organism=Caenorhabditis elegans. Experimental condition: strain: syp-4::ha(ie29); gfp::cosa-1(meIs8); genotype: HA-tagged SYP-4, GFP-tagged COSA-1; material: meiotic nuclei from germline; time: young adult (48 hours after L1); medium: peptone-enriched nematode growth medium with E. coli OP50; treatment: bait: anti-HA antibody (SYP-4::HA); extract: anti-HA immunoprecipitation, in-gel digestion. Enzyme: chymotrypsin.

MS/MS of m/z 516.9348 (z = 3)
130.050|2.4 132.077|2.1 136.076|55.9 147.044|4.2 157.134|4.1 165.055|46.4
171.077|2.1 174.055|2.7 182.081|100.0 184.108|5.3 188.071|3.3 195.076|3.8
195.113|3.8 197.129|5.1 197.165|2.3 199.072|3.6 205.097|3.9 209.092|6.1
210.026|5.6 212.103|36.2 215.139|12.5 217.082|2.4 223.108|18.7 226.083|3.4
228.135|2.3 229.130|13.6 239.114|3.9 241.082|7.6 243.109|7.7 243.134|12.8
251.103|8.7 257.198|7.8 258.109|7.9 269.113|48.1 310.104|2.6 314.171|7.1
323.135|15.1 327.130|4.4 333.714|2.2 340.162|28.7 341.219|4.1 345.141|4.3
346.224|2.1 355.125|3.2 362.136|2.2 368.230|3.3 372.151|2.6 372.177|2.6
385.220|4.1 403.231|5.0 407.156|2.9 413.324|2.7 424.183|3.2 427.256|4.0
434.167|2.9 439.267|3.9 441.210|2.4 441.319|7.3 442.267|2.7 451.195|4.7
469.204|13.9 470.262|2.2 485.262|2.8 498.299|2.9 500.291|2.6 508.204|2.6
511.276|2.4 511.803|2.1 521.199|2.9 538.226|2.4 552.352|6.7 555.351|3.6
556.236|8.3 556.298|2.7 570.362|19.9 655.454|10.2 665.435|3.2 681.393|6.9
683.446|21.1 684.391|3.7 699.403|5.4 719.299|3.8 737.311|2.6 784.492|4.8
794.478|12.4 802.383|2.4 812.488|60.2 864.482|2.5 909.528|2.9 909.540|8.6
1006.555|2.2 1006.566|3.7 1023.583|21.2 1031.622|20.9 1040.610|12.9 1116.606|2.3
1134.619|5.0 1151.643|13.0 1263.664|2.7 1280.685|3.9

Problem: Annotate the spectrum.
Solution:
- Y immonium, 136.08
- y1, 182.08
- int PN-CO, 184.11
- int ES-H2O, 199.07
- int PN, 212.10
- int LE-CO, 215.14
- int ES, 217.08
- int NQ, 243.11
- int LE, 243.13
- y2-H2O, 251.10
- b2, 257.20
- int QE, 258.11
- y2, 269.11
- int ALE, 314.17
- int QES-H2O, 327.13
- b6-NH3²⁺, 333.71
- int PNQ, 340.16
- int QES, 345.14
- int NQE, 372.15
- int ELE, 372.18
- a4, 413.32
- int ALEL, 427.26
- b4, 441.32
- int KALE, 442.27
- int EPNQ, 469.20
- int LELE, 485.26
- y4-H2O, 508.20
- b5-H2O, 552.35
- int PNQES, 556.24
- b5, 570.36
- a6, 655.45
- b6-H2O, 665.44
- b6, 683.45
- y6-H2O, 719.30
- y6, 737.31
- a7, 784.49
- b7-H2O, 794.48
- b7, 812.49
- b8, 909.54
- b9-NH3, 1006.56
- b9, 1023.58
- b10-NH3, 1134.62
- b10, 1151.64
- b11-NH3, 1263.66
- b11, 1280.69

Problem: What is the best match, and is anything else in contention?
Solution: KKALELEPNQESY (confidence 99%)

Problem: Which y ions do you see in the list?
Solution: y1, y2 and y6.

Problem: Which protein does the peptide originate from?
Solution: SGTA homodimerisation domain-containing protein (sgt-1, Q21746), residues 196 to 208.

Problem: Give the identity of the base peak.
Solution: m/z 182.081, ion y1, the last residue (Y), charge 1+.

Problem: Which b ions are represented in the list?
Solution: b2, b4, b5, b6, b7, b8, b9, b10 and b11.